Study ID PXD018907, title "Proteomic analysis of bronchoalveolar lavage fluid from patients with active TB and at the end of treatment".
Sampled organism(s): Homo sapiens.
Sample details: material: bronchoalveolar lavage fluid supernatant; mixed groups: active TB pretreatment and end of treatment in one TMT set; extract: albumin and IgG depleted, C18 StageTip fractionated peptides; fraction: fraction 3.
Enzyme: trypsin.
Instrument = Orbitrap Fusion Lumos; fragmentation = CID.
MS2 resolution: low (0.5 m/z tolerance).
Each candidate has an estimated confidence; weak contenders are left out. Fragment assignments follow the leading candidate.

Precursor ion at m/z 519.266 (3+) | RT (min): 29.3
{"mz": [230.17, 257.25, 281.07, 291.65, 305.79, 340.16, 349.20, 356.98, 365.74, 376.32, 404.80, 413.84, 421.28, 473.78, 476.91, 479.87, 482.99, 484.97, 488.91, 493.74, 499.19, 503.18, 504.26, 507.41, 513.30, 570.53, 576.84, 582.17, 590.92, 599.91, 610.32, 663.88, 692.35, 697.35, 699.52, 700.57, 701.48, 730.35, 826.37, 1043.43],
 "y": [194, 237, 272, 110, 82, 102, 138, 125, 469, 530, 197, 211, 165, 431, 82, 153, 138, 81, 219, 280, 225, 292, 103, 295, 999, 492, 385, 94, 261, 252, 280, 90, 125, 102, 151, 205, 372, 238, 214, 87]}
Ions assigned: 376.32 [y1 +K(+229.16)], 513.30 [y2 +H], 257.25 [y2^2], 730.35 [y4 +C(+57.02)G], 365.74 [y4^2], 473.78 [y6^2 +SE], 610.32 [b3 +(+229.16)-WGH], 305.79 [b3^2], 697.35 [b4 +S], 349.20 [b4^2], 826.37 [b5 +E], 413.84 [b5^2], 493.74 [b6^2 +C(+57.02)], 1043.43 [b7 +G], 590.92 [b8^2 +H], 421.28 [y5-H2O^2], 340.16 [b4-H2O^2], 404.80 [b5-H2O^2], 570.53 [y3 or y8^2]
Suggested sequence: (+229.16)-WGHSEC(+57.02)GHK(+229.16), probability 99%
PTMs: a TMT 6/10/11-plex tag on the N-terminus, carbamidomethylation on C6 and a TMT 6/10/11-plex tag on K9
Molecular formula: C62[13C]8H104N18[15N]2O18S
Intensity explained: 58%
Backbone bonds with an ion: 6 of 8
Organism: Homo sapiens
Neutral mass: 1554.776 Da
Order taken from the database: W1-H3